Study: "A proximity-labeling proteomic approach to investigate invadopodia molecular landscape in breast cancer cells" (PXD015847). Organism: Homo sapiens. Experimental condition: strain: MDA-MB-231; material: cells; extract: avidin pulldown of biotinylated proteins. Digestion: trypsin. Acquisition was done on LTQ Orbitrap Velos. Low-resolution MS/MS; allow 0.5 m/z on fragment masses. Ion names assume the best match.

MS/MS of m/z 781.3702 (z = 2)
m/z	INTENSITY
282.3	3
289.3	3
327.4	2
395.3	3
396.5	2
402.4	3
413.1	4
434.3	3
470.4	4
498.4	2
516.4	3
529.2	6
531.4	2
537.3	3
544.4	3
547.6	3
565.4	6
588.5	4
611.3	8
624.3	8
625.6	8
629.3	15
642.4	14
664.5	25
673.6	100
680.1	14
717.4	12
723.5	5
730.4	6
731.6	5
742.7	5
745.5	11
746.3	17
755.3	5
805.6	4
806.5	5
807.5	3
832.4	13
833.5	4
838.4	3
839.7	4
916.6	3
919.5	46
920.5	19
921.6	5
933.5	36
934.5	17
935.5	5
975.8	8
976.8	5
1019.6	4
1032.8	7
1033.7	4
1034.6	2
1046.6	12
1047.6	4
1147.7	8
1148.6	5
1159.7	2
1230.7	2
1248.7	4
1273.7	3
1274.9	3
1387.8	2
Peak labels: y11++ 673.6; y7 933.5; y11-H2O++ 664.5; y7 iso1 934.5; b6 629.3; y6 832.4; y5 717.4; y8 1046.6; b6-H2O 611.3; y9 1147.7; b7 730.4; y9 iso1 1148.6; y10 1248.7; y8 iso1 1047.6; y6 iso1 833.5; y3 402.4; y2 289.3; b11 1273.7; b5 516.4; y7-NH3 916.6; y10-H2O 1230.7; y4 531.4; b12 1387.8; b5-H2O 498.4
Best hit: TDPTTLTDE[Carbamidomethyl]EINR
Chance of being right: 40%
Lower-ranked matches: TDPTTLTDEE[Carbamidomethyl]INR (25%); TDPTTLTD[Carbamidomethyl]EEINR (5%)
Too few site-determining ions to place the modification firmly.
Observed mass: 1560.726 Da